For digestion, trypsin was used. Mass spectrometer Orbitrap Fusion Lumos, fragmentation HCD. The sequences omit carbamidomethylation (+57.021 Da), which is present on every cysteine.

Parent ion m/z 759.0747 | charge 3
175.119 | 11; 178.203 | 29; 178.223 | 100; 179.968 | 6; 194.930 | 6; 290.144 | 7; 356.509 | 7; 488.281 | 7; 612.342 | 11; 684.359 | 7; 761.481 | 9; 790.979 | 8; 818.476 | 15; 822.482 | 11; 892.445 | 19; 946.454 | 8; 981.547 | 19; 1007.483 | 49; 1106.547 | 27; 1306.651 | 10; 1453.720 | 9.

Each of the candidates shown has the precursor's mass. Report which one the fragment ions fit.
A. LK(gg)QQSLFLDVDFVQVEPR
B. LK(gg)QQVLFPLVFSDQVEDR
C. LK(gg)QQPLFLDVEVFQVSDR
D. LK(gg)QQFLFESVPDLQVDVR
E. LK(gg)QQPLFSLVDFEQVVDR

E - LK(gg)QQPLFSLVDFEQVVDR. Matched b and y ions per candidate: 2 for A, 3 for B, 6 for C, 3 for D and 10 for E.

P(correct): 0.99
Interpreted peaks: 175.119 = y1 | 290.144 = y2 | 488.281 = y4 | 892.445 = y7 | 1007.483 = y8 | 1106.547 = y9 | 1306.651 = y11 | 1453.720 = y12 | 612.342 = b4 | 822.482 = b6